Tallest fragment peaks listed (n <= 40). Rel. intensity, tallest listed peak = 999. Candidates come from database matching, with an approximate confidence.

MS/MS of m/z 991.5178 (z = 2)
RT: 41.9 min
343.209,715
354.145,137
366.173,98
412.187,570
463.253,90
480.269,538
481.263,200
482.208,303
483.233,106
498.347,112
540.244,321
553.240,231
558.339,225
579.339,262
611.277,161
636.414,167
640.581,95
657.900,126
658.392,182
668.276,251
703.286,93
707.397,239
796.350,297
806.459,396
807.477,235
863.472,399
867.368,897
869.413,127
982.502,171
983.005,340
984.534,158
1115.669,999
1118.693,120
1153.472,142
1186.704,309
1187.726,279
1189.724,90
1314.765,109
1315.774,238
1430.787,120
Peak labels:
343.209  y3
354.145  b3
480.269  y4
482.208  b4
540.244  PQADQ internal
553.240  b5
558.339  y10++
579.339  y5
611.277  PQADQA internal
668.276  b6
707.397  y6
806.459  y7
863.472  y16++
867.368  b8
982.502  prec-H2O++
983.005  prec-NH3++
1115.669  y10
1186.704  y11
1314.765  y12
Proposed sequence: C[Pyro-carbamidomethyl]LPQADQAPLVVQVHPAR
Estimated probability: 75%
Competing matches: other 25%
Neutral mass: 1981.021 Da

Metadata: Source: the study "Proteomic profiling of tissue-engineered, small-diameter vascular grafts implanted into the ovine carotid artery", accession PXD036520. Source species: Ovis aries. Proteins were digested with trypsin. Instrument used: timsTOF Pro.